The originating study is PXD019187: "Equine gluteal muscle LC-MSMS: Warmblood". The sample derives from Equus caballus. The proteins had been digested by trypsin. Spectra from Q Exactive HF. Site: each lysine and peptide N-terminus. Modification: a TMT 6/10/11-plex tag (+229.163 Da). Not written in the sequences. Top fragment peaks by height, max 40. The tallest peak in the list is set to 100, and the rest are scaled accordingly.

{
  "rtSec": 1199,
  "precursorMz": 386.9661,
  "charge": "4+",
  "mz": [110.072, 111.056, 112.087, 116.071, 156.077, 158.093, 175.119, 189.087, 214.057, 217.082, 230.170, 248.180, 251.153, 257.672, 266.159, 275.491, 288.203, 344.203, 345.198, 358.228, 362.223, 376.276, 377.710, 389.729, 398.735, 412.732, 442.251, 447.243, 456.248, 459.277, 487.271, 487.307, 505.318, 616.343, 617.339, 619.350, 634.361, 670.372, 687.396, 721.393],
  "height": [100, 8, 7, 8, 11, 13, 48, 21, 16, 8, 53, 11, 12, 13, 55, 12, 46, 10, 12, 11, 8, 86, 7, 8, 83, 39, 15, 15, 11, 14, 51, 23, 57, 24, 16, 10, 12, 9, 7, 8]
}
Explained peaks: H immonium (110.07); R-NH3 immonium (112.09); internal-SE-CO (189.09); internal-SE (217.08); intact tag (230.17); b2++ (251.15); b5+++ (275.49); b4++ (344.20); b1 (345.20); y1 (376.28); b5++ (412.73); b6-H2O++ (447.24); b6++ (456.25); y2-H2O (487.31); y2 (505.32); y3-H2O (616.34); y3-NH3 (617.34); y3 (634.36); b4-NH3 (670.37); b4 (687.40); y4 (721.39)
Proposed sequence: DRVSHSEEK
Assignment confidence: 99%
Mods: only the fixed ones
Calculated monoisotopic mass: 1543.8360 Da
Intensity explained: 56%
Bonds covered: 7 of 8
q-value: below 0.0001
Protein's organism: Equus caballus
Neutral mass: 1543.835 Da